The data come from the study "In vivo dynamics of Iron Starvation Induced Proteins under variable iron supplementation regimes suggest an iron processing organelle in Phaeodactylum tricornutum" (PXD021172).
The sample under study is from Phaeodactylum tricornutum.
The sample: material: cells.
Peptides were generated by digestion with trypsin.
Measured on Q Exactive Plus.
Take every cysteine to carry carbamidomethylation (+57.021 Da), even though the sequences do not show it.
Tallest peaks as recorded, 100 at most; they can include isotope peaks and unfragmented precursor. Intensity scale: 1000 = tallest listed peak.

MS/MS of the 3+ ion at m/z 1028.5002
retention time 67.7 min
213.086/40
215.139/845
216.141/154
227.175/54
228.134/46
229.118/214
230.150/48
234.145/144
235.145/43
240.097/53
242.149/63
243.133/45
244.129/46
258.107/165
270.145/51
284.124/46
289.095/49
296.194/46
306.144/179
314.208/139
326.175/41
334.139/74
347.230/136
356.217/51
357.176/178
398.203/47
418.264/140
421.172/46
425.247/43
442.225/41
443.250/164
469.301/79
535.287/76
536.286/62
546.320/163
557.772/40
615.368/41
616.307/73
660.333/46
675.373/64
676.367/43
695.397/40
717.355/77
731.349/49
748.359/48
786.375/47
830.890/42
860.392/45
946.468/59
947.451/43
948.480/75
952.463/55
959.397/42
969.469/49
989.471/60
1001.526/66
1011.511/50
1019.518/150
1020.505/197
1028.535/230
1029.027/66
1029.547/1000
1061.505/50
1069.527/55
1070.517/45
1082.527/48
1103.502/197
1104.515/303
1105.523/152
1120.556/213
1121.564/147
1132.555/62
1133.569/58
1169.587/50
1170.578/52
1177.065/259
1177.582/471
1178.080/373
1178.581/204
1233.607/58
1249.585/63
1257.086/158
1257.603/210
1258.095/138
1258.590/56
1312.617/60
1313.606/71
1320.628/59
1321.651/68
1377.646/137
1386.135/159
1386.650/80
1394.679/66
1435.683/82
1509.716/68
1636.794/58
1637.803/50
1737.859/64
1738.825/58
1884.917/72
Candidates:
#1 TLVEQCPTAQAFTKDCLTACLEQALSK (99%)
Backbone bonds with an ion: 16 of 26; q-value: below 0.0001; Source protein: ABC transporter domain-containing protein (PHATRDRAFT_27838, B7G0T6); Position in protein: 60-86; Organism: Phaeodactylum tricornutum
Matched peaks: 215.139: b2 | 216.141: b2 isotope | 234.145: y2 | 270.145: internal-PTA | 296.194: b3-H2O | 314.208: b3 | 347.230: y3 | 357.176: internal-VEQ | 398.203: internal-PTAQ | 418.264: y4 | 425.247: b4-H2O | 442.225: internal-LEQA | 443.250: b4 | 546.320: y5 | 616.307: internal-PTAQAF | 675.373: y6 | 731.349: b6 | 948.480: y8 | 969.469: y17-H2O²⁺ | 1001.526: y9-H2O | 1019.518: y9 | 1069.527: y19-NH3²⁺ | 1120.556: y10 | 1121.564: y10 isotope | 1177.065: y21²⁺ | 1257.086: y22²⁺ | 1312.617: y23-NH3²⁺ | 1636.794: y14 | 1637.803: y14 isotope | 1737.859: y15 | 1884.917: y16